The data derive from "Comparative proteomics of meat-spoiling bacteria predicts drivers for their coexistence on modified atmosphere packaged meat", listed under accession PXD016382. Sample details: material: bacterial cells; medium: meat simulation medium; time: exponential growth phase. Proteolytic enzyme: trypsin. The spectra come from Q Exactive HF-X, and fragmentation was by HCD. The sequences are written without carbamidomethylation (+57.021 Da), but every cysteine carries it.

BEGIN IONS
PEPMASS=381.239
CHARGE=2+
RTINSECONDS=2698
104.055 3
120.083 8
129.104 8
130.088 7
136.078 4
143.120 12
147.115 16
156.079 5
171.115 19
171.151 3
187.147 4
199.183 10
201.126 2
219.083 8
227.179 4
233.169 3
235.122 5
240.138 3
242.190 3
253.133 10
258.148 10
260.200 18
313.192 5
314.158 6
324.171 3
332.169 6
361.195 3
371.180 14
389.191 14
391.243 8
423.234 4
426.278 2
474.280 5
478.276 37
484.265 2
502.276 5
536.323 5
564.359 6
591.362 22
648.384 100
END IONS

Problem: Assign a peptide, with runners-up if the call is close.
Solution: LGISMIK [99%]

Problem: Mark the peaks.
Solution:
104.055	immonium M
129.104	y1-18
130.088	y1-17
143.120	a2
147.115	y1
171.115	b2
201.126	IS internal
219.083	SM internal
240.138	GIS-18 internal
242.190	y2-18
258.148	GIS internal
260.200	y2
314.158	ISM-18 internal
332.169	ISM internal
389.191	GISM internal
391.243	y3
474.280	a5
478.276	y4
484.265	b5-18
502.276	b5
591.362	y5
648.384	y6

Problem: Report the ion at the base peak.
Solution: What appears at m/z 648.384 is y6, namely the last 6 residues (GISMIK), charge 1+.